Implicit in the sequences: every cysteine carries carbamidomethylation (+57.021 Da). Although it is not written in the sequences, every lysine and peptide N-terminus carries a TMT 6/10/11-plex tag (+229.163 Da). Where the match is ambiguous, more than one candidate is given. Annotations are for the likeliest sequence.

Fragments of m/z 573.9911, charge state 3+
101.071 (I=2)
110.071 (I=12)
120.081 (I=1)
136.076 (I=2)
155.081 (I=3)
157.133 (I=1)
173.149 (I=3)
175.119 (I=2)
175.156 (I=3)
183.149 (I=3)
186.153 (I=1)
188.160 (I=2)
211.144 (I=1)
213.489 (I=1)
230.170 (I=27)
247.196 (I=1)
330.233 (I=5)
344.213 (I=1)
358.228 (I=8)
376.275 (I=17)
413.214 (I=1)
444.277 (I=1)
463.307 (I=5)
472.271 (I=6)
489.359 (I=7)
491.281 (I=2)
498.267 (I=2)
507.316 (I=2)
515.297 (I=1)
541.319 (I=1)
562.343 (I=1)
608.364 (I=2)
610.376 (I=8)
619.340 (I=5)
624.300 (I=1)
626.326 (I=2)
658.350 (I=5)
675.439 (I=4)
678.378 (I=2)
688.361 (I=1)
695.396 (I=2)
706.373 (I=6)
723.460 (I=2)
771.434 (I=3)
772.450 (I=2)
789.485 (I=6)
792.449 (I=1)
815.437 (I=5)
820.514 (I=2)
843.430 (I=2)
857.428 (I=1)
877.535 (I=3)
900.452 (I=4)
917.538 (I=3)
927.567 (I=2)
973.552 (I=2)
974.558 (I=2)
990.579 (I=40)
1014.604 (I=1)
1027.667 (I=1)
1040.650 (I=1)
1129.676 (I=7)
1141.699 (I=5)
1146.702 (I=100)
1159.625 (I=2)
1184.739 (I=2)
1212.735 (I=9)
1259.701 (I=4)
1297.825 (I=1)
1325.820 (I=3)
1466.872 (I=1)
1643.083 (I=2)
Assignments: y(1) +K (376.275) | y(2) +S (463.307) | y(3) +F (610.376) | y(4) +I (723.460) | y(5) +P (820.514) | y(6) +G (877.535) | b(1) +N (344.213) | b(2) +F (491.281) | b(3) +Q (619.340) | b(4) +S (706.373) | b(5) +H (843.430) | b(6) +G (900.452) | b(4)-H2O (688.361) | b(5)-H2O++ (413.214) | a(4) (678.378) | a(5) (815.437) | Imm-Q (101.071) | Imm-H (110.071) | Imm-F (120.081) | cleaved tag (230.170)
Peptide candidates:
1. NFQSHGPIFSK	almost certain, 99%
Modifications: only the fixed ones | Share of listed intensity explained: 28% | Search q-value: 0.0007 | Source protein: Beta/gamma crystallin domain-containing protein 2 (CRYBG2, Q8N1P7) | Taxon: Homo sapiens | Precursor neutral mass: 1718.951 Da | Residues whose order the peaks leave open: none

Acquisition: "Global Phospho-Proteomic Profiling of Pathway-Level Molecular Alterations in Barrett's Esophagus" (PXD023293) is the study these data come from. Organism of origin: Homo sapiens. Conditions of this sample: material: esophageal biopsy; multiplexed: Barrett's esophagus, paired adjacent normal and non-Barrett's control biopsies. Enzyme used for proteolysis: trypsin. Instrument for these spectra: Q Exactive HF-X. Peaks come from MaxQuant's processed lists, in which most multiply charged fragments are given as 1+.